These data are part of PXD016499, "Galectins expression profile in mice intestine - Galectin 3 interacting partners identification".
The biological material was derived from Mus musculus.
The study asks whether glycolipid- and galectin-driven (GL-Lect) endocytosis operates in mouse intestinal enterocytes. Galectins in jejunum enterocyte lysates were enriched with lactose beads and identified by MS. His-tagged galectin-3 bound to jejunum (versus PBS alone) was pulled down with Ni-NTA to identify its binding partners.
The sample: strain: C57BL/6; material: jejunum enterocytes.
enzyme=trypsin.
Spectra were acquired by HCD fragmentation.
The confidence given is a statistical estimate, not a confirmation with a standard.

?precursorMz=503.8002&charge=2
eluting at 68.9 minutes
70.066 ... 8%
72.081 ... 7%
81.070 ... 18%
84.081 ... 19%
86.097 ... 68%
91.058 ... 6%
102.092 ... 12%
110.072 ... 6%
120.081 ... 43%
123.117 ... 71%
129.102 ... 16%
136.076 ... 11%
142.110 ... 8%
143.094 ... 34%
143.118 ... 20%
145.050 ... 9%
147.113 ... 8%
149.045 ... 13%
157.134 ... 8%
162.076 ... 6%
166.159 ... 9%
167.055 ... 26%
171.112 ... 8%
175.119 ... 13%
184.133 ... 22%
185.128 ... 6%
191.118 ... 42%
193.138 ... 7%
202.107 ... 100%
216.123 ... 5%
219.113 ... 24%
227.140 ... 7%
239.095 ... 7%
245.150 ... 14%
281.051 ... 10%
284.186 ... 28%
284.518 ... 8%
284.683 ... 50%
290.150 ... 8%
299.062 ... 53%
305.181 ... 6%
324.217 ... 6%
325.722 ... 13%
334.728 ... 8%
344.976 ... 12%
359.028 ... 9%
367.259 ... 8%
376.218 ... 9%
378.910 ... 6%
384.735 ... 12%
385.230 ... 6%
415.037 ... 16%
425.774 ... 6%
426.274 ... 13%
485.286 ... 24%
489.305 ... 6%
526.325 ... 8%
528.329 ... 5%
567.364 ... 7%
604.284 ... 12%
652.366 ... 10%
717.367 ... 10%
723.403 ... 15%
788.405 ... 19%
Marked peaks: 147.113 y1 +K, 305.181 y3 +GT, 376.218 y4 +A, 489.305 y5 +I, 652.366 y6 +Y, 723.403 y7 +A, 171.112 b2 +GL, 129.102 y1-H2O, 143.118 a2, 84.081 imm K-NH3, 86.097 imm L/I, 136.076 imm Y
Proposed peptide: GLIAYIAGTK
Probability: 90%
Other possibilities: -
Mods: none | Chemical formula: C47H79N11O13 | Theoretical neutral mass: 1005.5859 Da | Cleavages seen: 7 of 9 | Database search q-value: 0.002 | Protein: N-acetylglucosamine-6-phosphate deacetylase (Amdhd2, Q8JZV7) | Position in protein: 317-326 | Protein's organism: Mus musculus | Observed mass: 1005.586 Da | Termini: one end was not made by the enzyme